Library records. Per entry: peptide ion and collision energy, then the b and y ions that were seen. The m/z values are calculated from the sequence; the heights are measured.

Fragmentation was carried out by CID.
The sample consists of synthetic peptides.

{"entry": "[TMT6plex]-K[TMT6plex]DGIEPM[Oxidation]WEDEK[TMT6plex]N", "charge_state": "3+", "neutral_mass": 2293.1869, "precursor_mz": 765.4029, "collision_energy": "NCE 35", "mz": [351.731,380.242,436.784,490.319,501.305,549.832,587.428,619.361,623.349,647.303,702.455,711.824,716.389,734.388,780.910,838.424,863.431,872.561,902.945,1001.603,1049.510,1293.598,1592.746], "h": [93,14,14,21,100,14,7,36,29,50,36,7,29,43,14,50,29,21,14,100,29,21,7], "label": ["b2^2+","b3^2+","b4^2+","y2","b5^2+","b6^2+","b1","y3","b7^2+","y8^2+","b2","y9^2+","b8^2+","y4","b9^2+","b10^2+","y5","b4","b11^2+","b5","y6","y8","y11"]}

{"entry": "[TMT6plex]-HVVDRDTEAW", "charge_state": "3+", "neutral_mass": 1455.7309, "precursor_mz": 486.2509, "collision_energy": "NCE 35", "mz": [205.097,276.134,283.187,367.229,418.751,466.298,476.264,526.788,591.309,626.828,892.380], "h": [16,6,1,2,10,2,4,3,23,100,2], "label": ["y1","y2","b3^2+","b1","b5^2+","b2","b6^2+","b7^2+","b8^2+","b9^2+","y7"]}

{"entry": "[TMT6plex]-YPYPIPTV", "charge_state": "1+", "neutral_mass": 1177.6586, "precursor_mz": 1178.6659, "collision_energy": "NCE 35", "mz": [393.234,490.286,526.324,653.350,689.387,750.402,786.440,863.486,1061.587], "h": [14,3,9,42,2,8,37,100,10], "label": ["b1","b2","y5","b3","y6","b4","y7","b5","b7"]}

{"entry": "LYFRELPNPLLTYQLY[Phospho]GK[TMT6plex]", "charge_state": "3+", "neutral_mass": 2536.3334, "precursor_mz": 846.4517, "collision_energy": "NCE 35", "mz": [338.667,376.276,395.209,411.729,433.297,459.238,460.255,517.277,540.770,565.803,580.324,591.294,622.345,647.836,676.327,678.887,704.378,709.367,729.411,752.904,789.411,809.926,810.943,822.451,858.452,874.972,914.994,917.469,919.504,931.514,979.516,1033.547,1053.029,1057.566,1080.533,1081.540,1130.599,1131.100,1181.581,1243.683,1294.665,1356.767,1457.815,1620.878,1748.937], "h": [2,22,9,1,27,15,2,2,13,9,2,17,16,12,59,17,3,5,19,100,65,11,20,37,27,29,3,7,13,48,2,27,24,3,13,10,2,2,20,10,4,15,8,7,3], "label": ["y3^2+","y1","y4^2+","b6^2+","y2","y5^2+","b7^2+","b8^2+","y6^2+","b9^2+","b4","y7^2+","b10^2+","y8^2+","y3","b11^2+","y9^2+","b5","b12^2+","y10^2+","y4","y11^2+","b13^2+","b6","y12^2+","b14^2+","y13^2+","y5","b7","b15^2+","y14^2+","b8","b16^2+","y15^2+","y6","b17^2+","b9","y16^2+","y7","b10","y8","b11","b12","b13","b14"]}

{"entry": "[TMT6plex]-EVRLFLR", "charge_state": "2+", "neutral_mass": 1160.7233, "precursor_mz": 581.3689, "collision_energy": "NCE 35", "mz": [175.119,288.203,359.213,364.237,402.266,435.271,437.771,458.281,494.313,548.355,614.382,704.457,727.466,803.525,874.535,987.619], "h": [19,5,68,1,100,9,12,10,34,35,13,3,6,74,7,67], "label": ["y1","y2","b1","b4^2+","y6^2+","y3","b5^2+","b2","b6^2+","y4","b3","y5","b4","y6","b5","b6"]}

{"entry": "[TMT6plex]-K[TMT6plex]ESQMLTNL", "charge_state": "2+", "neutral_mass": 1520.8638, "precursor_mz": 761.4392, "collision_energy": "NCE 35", "mz": [246.145,347.193,460.277,466.284,531.805,587.428,588.347,591.317,638.870,695.892,716.471,803.503,931.561,1062.602,1175.686,1276.734], "h": [1,2,1,26,69,12,100,1,83,79,10,3,11,13,18,5], "label": ["y2","y3","y4","b4^2+","b5^2+","b1","b6^2+","y5","b7^2+","b8^2+","b2","b3","b4","b5","b6","b7"]}